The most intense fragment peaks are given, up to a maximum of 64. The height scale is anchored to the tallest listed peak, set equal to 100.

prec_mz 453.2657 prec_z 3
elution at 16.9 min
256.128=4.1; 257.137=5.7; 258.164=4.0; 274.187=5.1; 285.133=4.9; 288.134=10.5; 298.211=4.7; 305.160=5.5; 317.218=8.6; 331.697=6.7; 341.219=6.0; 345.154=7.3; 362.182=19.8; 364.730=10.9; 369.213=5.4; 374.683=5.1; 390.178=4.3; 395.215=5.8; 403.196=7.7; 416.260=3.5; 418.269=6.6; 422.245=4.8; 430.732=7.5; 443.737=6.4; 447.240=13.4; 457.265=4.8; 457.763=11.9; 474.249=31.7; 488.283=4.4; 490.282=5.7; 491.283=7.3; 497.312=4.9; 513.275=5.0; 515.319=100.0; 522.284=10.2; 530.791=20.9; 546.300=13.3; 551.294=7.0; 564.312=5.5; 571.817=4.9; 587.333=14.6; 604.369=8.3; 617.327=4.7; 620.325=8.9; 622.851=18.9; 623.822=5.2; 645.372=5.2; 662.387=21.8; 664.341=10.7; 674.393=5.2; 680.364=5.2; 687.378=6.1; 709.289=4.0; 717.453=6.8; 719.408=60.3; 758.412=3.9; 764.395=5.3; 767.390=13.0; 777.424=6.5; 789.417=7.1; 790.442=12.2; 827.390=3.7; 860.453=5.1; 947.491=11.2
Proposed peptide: IALLSADKSNAVR (99%)
Elemental formula: C58H104N18O19
Monoisotopic mass: 1356.7725 Da
Error: +2.0 ppm
Matched intensity: 23%
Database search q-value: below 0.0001
Marked peaks: 274.19 is y2, 546.30 is y5, 674.39 is y6, 789.42 is y7, 395.22 is y7²⁺, 860.45 is y8, 430.73 is y8²⁺, 947.49 is y9, 474.25 is y9²⁺, 530.79 is y10²⁺, 587.33 is y11²⁺, 622.85 is y12²⁺, 298.21 is b3
Probable co-eluting peptide: GGAGFPTGLK/2 at m/z 452.75, with 317.22 is y3, 390.18 is b5, 418.27 is y4, 515.32 is y5, 662.39 is y6, 719.41 is y7, 790.44 is y8

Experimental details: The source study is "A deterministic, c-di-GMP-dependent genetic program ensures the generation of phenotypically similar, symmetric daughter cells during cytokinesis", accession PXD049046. The sample was prepared from Myxococcus xanthus. Sample conditions: material: cells; treatment: biotin 100 µM and cephalexin 35 µg/ml; time: 4 h; medium: 1% CTT liquid medium; extract: streptavidin enrichment of biotinylated proteins, on-bead tryptic digest. The proteins were cleaved with trypsin. Spectra were recorded on Orbitrap Exploris 480 using HCD fragmentation.